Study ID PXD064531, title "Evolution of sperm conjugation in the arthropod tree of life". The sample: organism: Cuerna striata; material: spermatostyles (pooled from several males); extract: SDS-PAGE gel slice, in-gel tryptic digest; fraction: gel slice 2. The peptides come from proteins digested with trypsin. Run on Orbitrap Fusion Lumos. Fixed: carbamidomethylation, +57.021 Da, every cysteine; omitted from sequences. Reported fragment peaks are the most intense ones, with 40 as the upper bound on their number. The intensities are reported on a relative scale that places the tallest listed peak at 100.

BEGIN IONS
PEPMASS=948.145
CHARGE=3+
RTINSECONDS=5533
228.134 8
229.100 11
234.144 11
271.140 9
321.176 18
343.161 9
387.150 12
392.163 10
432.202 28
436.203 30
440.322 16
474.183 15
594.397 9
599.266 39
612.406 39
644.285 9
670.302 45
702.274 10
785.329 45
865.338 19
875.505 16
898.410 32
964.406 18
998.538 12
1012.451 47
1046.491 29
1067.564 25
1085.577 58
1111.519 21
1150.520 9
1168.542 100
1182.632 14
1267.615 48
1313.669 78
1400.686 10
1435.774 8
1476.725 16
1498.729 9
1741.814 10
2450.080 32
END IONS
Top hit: KVVITAPSSDSPMYVVGVNLDAYDSSK, probability 0.99
Modifications: none
Elemental formula: C125H200N30O43S
Calculated mass: 2841.4106 Da
Explained intensity: 80%
Bond coverage: 18 of 26
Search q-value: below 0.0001
Observed mass: 2841.413 Da
Order not shown by the fragments: K1-I4, T5-A6, P7-D10, S26-K27
Assignments: 234.14 is y2 +SK, 321.18 is y3 +S, 436.20 is y4 +D, 599.27 is y5 +Y, 670.30 is y6 +A, 785.33 is y7 +D, 898.41 is y8 +L, 1012.45 is y9 +N, 1111.52 is y10 +V, 1168.54 is y11 +G, 1267.62 is y12 +V, 440.32 is b4, 612.41 is b6 +TA, 998.54 is b10, 1085.58 is b11 +S, 1182.63 is b12 +P, 1313.67 is b13 +M, 1476.73 is b14 +Y, 1150.52 is y11-H2O, 594.40 is b6-H2O, 1067.56 is b11-H2O, 228.13 is NL internal, 229.10 is PM internal, 271.14 is GVN internal, 343.16 is NLD internal, 387.15 is PSSD internal, 392.16 is PMY internal, 474.18 is PSSDS internal